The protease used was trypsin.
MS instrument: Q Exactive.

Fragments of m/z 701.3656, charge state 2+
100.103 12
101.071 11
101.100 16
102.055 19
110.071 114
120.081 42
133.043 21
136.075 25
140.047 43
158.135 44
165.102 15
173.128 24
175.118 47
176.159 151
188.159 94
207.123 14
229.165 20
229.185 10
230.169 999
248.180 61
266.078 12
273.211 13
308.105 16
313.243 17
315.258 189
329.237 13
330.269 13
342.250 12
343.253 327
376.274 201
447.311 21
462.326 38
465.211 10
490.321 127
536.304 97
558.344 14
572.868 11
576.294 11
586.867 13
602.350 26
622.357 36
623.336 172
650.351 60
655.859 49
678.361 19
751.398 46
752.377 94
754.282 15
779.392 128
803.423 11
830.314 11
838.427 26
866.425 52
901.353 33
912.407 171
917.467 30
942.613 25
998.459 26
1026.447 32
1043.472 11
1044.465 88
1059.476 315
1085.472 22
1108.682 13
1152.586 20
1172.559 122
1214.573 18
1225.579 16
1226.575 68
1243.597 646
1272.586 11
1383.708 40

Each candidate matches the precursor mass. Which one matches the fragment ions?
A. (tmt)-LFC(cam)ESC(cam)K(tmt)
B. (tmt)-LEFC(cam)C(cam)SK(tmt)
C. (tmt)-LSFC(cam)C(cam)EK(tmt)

A, i.e. (tmt)-LFC(cam)ESC(cam)K(tmt). Matched ions (b and y): 12 for A, 6 for B and 4 for C.

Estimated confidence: 99%
Marked peaks: 102.055: immonium E | 120.081: immonium F | 133.043: immonium C(cam) | 230.169: cleaved tag | 315.258: a1 | 343.253: b1 | 376.274: y1 | 462.326: a2 | 490.321: b2 | 536.304: y2 | 622.357: a3 | 623.336: y3 | 650.351: b3 | 751.398: a4 | 752.377: y4 | 779.392: b4 | 838.427: a5 | 866.425: b5 | 912.407: y5 | 998.459: a6 | 1026.447: b6 | 1059.476: y6